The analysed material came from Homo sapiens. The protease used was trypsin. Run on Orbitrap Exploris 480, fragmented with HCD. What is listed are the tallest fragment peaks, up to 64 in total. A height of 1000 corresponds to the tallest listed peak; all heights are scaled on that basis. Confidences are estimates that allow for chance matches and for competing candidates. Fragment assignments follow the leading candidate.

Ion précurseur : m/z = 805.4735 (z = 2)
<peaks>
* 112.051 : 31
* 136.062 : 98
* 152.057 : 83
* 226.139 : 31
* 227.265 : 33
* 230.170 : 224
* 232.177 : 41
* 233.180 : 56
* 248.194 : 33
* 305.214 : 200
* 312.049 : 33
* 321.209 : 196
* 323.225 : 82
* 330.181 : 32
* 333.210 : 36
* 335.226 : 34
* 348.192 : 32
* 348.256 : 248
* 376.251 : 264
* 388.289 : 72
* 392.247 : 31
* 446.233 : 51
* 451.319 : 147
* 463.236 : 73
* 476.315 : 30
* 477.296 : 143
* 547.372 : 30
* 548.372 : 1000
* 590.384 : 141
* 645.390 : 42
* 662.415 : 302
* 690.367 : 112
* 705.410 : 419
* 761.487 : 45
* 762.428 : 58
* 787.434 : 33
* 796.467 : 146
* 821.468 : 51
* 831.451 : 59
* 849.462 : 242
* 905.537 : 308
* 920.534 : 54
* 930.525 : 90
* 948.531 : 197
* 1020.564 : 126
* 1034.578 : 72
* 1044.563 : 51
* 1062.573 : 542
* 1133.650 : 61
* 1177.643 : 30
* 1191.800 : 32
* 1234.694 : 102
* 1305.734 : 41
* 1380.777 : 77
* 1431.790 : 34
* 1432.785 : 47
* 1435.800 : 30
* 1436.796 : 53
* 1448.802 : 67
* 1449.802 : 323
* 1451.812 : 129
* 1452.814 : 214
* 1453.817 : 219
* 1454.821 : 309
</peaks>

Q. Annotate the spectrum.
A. {"451.319": "y1+ +K[TMTpro]", "548.372": "y2+ +P", "662.415": "y3+ +N", "761.487": "y4+ +V", "905.537": "y6+ +GS", "1020.564": "y7+ +D", "1133.650": "y8+ +I", "1234.694": "y9+ +T", "376.251": "b1+ +[TMTpro]-A", "477.296": "b2+ +T", "590.384": "b3+ +I", "705.410": "b4+ +D", "762.428": "b5+ +G", "849.462": "b6+ +S", "948.531": "b7+ +V", "1062.573": "b8+ +N", "645.390": "y3-NH3+", "831.451": "b6-H2O+", "930.525": "b7-H2O+", "1044.563": "b8-H2O+", "348.256": "a1+", "821.468": "a6+", "920.534": "a7+", "1034.578": "a8+", "796.467": "parent-H2O++", "305.214": "whole tag"}

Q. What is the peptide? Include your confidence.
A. [TMTpro]-ATIDGSVNPK[TMTpro] (prob. 99%)

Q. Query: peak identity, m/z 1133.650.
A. The peak at m/z 1133.650 is y8+: the last 8 residues (IDGSVNPK), charge 1+.

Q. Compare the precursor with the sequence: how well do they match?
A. -0.5 ppm, based on a calculated m/z of 805.4739.

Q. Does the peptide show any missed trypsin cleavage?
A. It has none.